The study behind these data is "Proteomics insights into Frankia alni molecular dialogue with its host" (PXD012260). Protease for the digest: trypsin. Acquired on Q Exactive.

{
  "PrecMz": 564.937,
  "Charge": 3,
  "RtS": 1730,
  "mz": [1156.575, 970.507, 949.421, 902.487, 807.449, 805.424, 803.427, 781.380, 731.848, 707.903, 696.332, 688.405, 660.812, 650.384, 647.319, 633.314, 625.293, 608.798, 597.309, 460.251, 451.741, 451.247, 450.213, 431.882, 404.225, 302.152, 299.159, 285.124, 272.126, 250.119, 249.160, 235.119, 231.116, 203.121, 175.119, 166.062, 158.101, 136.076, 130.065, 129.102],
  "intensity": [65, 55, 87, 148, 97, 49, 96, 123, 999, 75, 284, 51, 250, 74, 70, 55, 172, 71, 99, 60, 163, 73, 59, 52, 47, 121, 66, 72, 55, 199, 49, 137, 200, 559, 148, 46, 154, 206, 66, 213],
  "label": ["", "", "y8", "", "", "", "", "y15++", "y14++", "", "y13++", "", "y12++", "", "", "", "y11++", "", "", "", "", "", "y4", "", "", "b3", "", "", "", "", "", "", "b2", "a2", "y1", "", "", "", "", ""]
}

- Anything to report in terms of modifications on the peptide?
  Affirmative: carbamidomethylation on C10.

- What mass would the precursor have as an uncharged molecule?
  Neutral mass = 3 × (m/z − 1.00728) = 1691.789 Da.

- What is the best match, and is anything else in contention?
  MVAAAGSRPC(cam)LEMGSR - very high, 99%

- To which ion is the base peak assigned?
  Identity of m/z 731.848: y14++ - the last 14 residues (AAAGSRPCLEMGSR), charge 2+.

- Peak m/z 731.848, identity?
  The peak at m/z 731.848 is the ion y14++, which here means the last 14 residues (AAAGSRPCLEMGSR), charge 2+.